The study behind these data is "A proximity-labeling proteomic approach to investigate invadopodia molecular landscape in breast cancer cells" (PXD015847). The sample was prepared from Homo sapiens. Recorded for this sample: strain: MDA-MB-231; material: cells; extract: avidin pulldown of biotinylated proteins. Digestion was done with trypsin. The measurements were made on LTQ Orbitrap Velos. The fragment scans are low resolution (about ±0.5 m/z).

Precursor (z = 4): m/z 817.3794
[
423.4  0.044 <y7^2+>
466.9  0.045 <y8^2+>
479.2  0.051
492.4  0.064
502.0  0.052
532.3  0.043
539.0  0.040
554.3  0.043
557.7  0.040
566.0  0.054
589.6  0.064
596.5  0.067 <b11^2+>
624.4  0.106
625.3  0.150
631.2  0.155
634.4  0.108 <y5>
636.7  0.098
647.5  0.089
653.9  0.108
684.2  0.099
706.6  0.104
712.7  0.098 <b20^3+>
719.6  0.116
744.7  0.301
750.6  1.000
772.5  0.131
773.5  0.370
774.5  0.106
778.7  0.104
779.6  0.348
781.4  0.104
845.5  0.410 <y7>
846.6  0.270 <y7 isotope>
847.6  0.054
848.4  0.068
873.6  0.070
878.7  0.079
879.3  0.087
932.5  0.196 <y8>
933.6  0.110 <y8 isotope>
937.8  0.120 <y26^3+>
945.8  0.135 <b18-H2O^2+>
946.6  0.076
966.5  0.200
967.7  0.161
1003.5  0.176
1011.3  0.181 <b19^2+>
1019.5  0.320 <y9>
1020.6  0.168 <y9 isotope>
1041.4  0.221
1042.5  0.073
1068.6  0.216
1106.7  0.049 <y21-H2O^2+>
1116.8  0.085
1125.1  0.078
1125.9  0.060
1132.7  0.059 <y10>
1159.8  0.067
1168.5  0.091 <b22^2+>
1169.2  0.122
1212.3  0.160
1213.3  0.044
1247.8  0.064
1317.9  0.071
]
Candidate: EQAQIHNTDGPKN[+0.9840]GNTNSLNLSSPNPM[+15.9949]ENK (0.25) / EQAQIHNTDGPKNGNTNSLN[+0.9840]LSSPNPM[+15.9949]ENK (0.15) / EQ[+0.9840]AQIHNTDGPKNGNTNSLNLSSPNPM[+15.9949]ENK (0.10) / EQAQIHNTDGPKNGNTN[+0.9840]SLNLSSPNPM[+15.9949]ENK (0.10)
The peaks do not settle the modification site.
Observed mass: 3265.488 Da